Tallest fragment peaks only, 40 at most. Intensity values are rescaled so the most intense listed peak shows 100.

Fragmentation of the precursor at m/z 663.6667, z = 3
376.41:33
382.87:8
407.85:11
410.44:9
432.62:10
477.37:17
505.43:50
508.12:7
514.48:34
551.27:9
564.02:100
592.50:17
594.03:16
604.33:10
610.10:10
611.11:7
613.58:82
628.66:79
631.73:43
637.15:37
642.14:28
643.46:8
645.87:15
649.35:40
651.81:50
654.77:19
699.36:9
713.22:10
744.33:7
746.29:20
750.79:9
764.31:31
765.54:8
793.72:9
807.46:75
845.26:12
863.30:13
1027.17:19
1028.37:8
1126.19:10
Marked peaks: 376.41 y1 | 382.87 y5++ | 477.37 y2 | 505.43 b7-H2O++ | 514.48 b7++ | 564.02 b8++ | 592.50 y3 | 604.33 b9-H2O++ | 610.10 b3 | 613.58 b9++ | 645.87 y10-H2O++ | 649.35 y4 | 654.77 y10++ | 699.36 b11++ | 746.29 y5-H2O | 764.31 y5 | 807.46 b13++ | 863.30 y6
Proposed peptide: (tmt)-GC(cam)YAC(cam)SVVVDGDTK(tmt), high, 99%
Molecular formula: C78[13C]8H139N19[15N]2O28S2 | Matched intensity: 59% | Bond coverage: 9 of 13 | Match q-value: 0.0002 | Organism: Homo sapiens

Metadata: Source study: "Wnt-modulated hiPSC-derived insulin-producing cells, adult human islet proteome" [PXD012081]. organism=Homo sapiens. Recorded for this sample: run type: fraction series; material: hiPSC-derived pancreatic endocrine cells and adult pancreatic islets (mixed in TMT pool); extract: basic pH reversed-phase peptide fraction. Proteins were digested with trypsin. Peptides were fragmented with CID and the spectra were recorded on Orbitrap Fusion. Fragment m/z values are accurate only to about 0.5.